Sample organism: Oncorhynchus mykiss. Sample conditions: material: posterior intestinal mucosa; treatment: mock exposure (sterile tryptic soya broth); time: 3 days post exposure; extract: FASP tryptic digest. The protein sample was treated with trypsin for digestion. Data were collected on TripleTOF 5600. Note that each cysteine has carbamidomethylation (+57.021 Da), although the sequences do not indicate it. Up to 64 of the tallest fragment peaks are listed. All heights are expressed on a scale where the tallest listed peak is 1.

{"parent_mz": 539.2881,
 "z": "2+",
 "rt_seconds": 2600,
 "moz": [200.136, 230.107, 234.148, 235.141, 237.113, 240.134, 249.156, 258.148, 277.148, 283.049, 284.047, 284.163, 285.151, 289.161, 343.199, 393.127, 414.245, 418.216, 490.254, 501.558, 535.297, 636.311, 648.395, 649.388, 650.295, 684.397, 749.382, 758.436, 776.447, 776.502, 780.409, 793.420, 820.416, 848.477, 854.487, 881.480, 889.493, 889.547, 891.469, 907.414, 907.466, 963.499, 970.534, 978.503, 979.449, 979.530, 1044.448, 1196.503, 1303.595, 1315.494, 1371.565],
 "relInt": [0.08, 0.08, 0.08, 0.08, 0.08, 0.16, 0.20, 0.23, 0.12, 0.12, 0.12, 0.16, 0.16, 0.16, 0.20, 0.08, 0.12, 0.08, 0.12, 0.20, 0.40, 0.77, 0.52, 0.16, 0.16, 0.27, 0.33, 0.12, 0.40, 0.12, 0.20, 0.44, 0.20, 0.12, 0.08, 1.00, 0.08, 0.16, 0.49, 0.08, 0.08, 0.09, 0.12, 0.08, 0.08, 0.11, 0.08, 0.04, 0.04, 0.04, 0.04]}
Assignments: 289.161 y2 +NR; 636.311 y5 +FAE; 749.382 y6 +L; 820.416 y7 +A; 891.469 y8 +A; 978.503 y9 +S; 258.148 b3 +VSA; 240.134 b3-H2O; 343.199 int(SAAL)
Candidate: VSAALFAENR
Conf.: near certain, 99%
Chemical formula: C47H76N14O15; Monoisotopic mass: 1076.5615 Da; Share of listed intensity explained: 27%